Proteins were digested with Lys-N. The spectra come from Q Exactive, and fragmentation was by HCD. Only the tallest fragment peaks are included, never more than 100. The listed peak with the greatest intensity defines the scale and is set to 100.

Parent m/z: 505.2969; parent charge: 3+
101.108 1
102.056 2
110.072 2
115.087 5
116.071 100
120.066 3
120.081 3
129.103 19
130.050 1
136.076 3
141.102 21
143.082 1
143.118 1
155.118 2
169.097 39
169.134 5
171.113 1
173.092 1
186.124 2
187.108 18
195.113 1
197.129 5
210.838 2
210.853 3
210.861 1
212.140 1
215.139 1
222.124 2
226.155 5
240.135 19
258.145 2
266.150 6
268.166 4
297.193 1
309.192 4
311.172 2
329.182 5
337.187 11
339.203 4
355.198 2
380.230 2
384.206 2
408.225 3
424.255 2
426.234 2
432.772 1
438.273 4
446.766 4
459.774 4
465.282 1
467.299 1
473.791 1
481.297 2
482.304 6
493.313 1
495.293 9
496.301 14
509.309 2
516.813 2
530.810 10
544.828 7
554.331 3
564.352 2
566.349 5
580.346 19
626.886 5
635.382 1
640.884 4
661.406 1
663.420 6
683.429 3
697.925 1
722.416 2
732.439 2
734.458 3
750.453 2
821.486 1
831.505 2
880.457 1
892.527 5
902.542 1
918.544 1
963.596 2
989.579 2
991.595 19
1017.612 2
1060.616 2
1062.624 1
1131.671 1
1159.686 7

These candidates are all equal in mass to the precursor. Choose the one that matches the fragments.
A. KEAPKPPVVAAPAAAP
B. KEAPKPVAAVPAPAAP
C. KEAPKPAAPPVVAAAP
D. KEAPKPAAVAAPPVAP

Final answer: B, KEAPKPVAAVPAPAAP. Looking at matched b and y ions, we get 11 for A, 16 for B, 8 for C and 11 for D.

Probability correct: 0.99
Fragment ions:
ion	m/z
y1	116.071
y2-18	169.097
b2-18	240.135
b10	991.595
b12(2+)	580.346
y2	187.108
b10(2+)	496.301
y4-18	337.187
b12	1159.686
b11(2+)	544.828
int(PAP)	266.150
int(PV)	197.129
int(PV-28)	169.134
int(AA-28)	115.087
b9	892.527
int(PK)	226.155
b3	329.182
int(PVAA)	339.203
b9(2+)	446.766
int(PVA)	268.166
int(PVAAV)	438.273
b4-18	408.225
b5	554.331
b3-18	311.172
Imm-E	102.056
int(PKPVAA)	564.352
b2	258.145
a10	963.596
b7	750.453
y4	355.198
b7-18	732.439
b4	426.234
int(APK)	297.193
int(AA)	143.082
int(PKPVA)	493.313
b8	821.486
int(VA-28)	143.118
int(VA)	171.113
a1	101.108